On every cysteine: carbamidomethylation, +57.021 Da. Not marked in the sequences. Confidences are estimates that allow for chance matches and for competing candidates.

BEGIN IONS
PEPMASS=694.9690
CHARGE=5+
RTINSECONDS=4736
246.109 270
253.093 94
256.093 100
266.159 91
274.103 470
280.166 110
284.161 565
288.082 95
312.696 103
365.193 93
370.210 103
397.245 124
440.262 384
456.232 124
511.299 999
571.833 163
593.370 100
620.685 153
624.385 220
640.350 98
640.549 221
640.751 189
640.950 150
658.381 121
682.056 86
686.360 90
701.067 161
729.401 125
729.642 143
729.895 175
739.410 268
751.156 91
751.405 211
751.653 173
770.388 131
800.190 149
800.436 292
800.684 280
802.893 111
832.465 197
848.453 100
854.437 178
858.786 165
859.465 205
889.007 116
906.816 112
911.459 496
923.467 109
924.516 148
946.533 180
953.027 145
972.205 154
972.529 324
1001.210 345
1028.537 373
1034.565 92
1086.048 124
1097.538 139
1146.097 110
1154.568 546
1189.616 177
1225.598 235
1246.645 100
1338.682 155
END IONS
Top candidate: DGTPVSPVLIALHDPIGIAHELAGWGDDIAGVHK [near certain, 99%]
PTMs: none; Chemical formula: C157H244N42O47; Calculated monoisotopic mass: 3469.7994 Da; Bonds covered: 18 of 33; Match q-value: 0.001; Observed mass: 3469.809 Da; Termini: one end was not made by the enzyme
Identified fragments:
* 511.299 = y5
* 284.161 = internal-PVS
* 1154.568 = y11
* 911.459 = y9
* 274.103 = b3
* 440.262 = y4
* 1028.537 = y20²⁺
* 1001.210 = y29³⁺
* 246.109 = a3
* 739.410 = y7
* 1225.598 = y12
* 640.549 = y31⁵⁺ iso1
* 624.385 = y6
* 640.751 = y31⁵⁺ iso2
* 854.437 = y8
* 1338.682 = y13
* 640.950 = y31⁵⁺ iso3
* 1097.538 = y10
* 456.232 = y9²⁺
* 1086.048 = y21²⁺
* 397.245 = internal-SPVL
* 906.816 = y26³⁺
* 802.893 = y15²⁺
* 923.467 = y18²⁺
* 312.696 = y6²⁺
* 370.210 = y7²⁺
* 593.370 = internal-PVSPVL
* 1246.645 = y24²⁺
* 848.453 = b9-H2O
* 256.093 = b3-H2O
* 640.350 = y31⁵⁺
* 288.082 = internal-GDD
* 253.093 = internal-HD
* 365.193 = internal-AGVH
* 266.159 = y2-H2O

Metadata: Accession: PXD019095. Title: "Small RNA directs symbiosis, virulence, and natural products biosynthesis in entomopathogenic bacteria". Sampled organism(s): Photorhabdus laumondii. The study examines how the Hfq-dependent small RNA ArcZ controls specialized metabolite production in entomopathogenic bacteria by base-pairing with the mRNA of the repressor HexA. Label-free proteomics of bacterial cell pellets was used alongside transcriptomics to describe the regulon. Cell pellets lysed in deoxycholate buffer, reduced with TCEP, alkylated with chloroacetamide, trypsin digested, desalted on C18 spin columns; nanoLC C18 30 min gradient on Q Exactive Plus, label-free quantification. Proteolysis was carried out with trypsin.